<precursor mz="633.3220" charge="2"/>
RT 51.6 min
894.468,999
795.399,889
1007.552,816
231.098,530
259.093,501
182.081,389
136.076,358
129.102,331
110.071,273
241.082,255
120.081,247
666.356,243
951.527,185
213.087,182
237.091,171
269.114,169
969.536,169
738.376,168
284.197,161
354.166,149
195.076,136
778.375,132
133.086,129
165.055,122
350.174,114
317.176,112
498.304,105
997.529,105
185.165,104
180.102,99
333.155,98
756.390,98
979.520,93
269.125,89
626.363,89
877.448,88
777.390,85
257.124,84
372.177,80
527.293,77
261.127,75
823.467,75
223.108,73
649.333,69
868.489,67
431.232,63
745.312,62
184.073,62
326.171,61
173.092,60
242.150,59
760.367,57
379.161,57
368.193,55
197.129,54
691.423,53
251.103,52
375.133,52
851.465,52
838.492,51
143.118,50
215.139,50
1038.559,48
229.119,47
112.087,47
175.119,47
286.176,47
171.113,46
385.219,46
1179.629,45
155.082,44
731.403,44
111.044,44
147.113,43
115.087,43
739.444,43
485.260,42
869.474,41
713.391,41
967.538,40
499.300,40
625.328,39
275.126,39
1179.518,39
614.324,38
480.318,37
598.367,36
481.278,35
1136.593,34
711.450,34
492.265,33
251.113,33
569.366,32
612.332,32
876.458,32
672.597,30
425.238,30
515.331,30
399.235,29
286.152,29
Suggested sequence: EELVERLQSY
Confidence: near certain
Other candidates: none found
Modifications: none | Calculated monoisotopic mass: 1264.6299 Da | Precursor error: -0.4 ppm | Explained intensity: 59% | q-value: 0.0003 | Species: Homo sapiens | Neutral mass: 1264.629 Da | Residues whose order the peaks leave open: none
Identified fragments: 894.468 y(7), 795.399 y(6), 1007.552 y(8), 231.098 a(2), 259.093 b(2), 182.081 y(1), 136.076 Y immonium, 241.082 b(2)-18, 666.356 y(5), 269.114 y(2), 969.536 a(8), 738.376 b(6)-18, 354.166 b(3)-18, 778.375 y(6)-17, 498.304 internal-LVER, 997.529 b(8), 756.390 b(6), 979.520 b(8)-18, 877.448 y(7)-17, 777.390 y(6)-18, 372.177 b(3), 527.293 internal-ERLQ, 649.333 y(5)-17, 242.150 internal-LQ, 379.161 y(3)-18, 251.103 y(2)-18, 851.465 b(7)-18, 229.119 internal-VE, 112.087 R-17 immonium, 385.219 internal-VER, 869.474 b(7), 1136.593 y(9), 876.458 y(7)-18, 399.235 internal-ERL, 286.152 internal-ER

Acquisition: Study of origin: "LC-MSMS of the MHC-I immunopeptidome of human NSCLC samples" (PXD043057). Source species: Homo sapiens. Sample conditions: material: lung tumor tissue; clinical group: non-small cell lung carcinoma; extract: MHC class I immunoprecipitation (W6/32), eluted peptides. These are peptides measured without any protease digest. Spectra were acquired on orbitrap.